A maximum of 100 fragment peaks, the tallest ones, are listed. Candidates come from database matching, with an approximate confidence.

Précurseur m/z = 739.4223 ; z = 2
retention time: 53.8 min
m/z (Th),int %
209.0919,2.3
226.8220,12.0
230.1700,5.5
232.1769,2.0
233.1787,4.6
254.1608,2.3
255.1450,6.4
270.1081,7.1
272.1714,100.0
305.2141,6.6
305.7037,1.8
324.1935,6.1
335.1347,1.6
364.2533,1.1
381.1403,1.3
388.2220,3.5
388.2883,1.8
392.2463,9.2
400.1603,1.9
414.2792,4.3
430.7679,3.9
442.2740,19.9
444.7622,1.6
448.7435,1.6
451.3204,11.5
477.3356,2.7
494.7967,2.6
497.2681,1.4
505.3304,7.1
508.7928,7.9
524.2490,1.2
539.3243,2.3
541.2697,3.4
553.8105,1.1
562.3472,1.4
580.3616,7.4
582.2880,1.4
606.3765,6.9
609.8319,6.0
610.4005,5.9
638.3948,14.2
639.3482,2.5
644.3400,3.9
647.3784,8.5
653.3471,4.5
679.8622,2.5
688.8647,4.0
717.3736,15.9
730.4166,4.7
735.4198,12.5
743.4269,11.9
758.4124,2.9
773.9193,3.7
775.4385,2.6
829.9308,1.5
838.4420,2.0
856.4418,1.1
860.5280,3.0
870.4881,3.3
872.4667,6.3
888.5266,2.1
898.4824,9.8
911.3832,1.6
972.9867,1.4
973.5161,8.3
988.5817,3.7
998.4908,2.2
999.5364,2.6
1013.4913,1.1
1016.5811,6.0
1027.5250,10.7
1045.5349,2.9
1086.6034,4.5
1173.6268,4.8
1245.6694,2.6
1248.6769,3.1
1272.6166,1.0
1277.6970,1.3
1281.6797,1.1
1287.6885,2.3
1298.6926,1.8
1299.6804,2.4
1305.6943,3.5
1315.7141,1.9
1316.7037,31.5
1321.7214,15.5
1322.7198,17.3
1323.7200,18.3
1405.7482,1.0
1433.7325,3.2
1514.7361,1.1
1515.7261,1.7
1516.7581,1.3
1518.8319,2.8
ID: [TMTpro]-SLTEYEK[TMTpro]
Reliability: 99%
PTMs: a TMTpro tag on the N-terminus and a TMTpro tag on K7
Theoretical neutral mass: 1476.8321 Da
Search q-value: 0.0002
From protein: D-amino acid dehydrogenase (dadA, Q6MQY0)
Residues: 119-125
Observed mass: 1476.830 Da
Fragment assignments: y1 at 451.32, y2 at 580.36, y3 at 743.43, y4 at 872.47, y5 at 973.52, y6 at 1086.60, b1 at 392.25, b2 at 505.33, b3 at 606.38, b4 at 735.42, b5 at 898.48, b6 at 1027.53, y2-H2O at 562.35, a1 at 364.25, a2 at 477.34, a5 at 870.49, a6 at 999.54, p-H2O 2+ at 730.42, whole tag at 305.21

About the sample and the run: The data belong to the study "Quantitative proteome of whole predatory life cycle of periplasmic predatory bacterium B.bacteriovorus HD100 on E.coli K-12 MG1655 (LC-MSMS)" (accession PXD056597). The analysed material came from Bdellovibrio bacteriovorus HD100. The sample: strain: HD100 and K-12 MG1655; material: cell pellet; genotype: wild type; medium: Ca/HEPES buffer. Protein digestion was performed with trypsin. For these measurements the instrument was Orbitrap Fusion Lumos.